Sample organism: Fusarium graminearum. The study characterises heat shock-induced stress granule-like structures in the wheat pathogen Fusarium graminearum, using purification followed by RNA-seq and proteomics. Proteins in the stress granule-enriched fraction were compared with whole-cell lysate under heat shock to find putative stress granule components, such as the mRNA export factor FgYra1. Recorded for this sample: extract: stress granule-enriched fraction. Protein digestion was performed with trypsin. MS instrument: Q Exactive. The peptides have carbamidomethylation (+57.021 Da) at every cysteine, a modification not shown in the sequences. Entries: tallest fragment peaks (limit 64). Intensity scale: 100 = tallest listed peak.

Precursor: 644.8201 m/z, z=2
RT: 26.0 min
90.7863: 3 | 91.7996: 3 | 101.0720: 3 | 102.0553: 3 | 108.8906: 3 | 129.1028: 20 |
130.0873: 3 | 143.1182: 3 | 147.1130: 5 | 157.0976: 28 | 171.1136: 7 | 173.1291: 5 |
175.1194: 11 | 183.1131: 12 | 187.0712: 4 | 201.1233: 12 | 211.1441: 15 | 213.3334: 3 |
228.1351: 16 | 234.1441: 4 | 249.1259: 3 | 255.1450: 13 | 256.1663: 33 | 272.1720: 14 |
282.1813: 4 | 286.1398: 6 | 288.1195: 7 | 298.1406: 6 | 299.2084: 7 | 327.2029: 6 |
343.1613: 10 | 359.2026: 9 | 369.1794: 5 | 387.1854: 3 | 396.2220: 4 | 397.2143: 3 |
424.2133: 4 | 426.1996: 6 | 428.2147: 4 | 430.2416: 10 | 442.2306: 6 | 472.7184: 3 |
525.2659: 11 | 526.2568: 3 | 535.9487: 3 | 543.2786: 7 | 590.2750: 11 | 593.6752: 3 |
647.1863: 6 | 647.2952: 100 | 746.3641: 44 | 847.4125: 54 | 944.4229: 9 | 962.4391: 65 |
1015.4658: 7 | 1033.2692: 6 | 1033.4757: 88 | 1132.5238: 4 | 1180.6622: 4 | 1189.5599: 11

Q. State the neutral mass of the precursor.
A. The expression (m/z − 1.00728) × 2 evaluates to 1287.626 Da.

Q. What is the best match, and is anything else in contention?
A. VGVADTVGCASPR [very high]

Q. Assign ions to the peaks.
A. 647.2952 [y6], 1033.4757 [y10], 962.4391 [y9], 847.4125 [y8], 746.3641 [y7], 256.1663 [b3], 157.0976 [b2], 129.1028 [a2], 228.1351 [int GVA], 272.1720 [y2], 255.1450 [y2-NH3], 183.1131 [int TV-H2O], 201.1233 [int TV], 175.1194 [y1], 590.2750 [y5], 525.2659 [b6-H2O], 1189.5599 [y12], 343.1613 [int GVAD], 430.2416 [y4], 944.4229 [y9-H2O], 359.2026 [y3], 543.2786 [b6], 299.2084 [a4], 171.1136 [int VA], 288.1195 [int ADT], 1015.4658 [y10-H2O], 327.2029 [b4], 286.1398 [int VAD], 442.2306 [b5], 173.1291 [int TV-CO], 424.2133 [y8^2], 187.0712 [int AD], 143.1182 [int VA-CO], 472.7184 [y9-H2O^2], 387.1854 [int VADT]

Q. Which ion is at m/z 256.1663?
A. The ion b3 gives the peak at m/z 256.1663; it corresponds to the first 3 residues (VGV), charge 1+.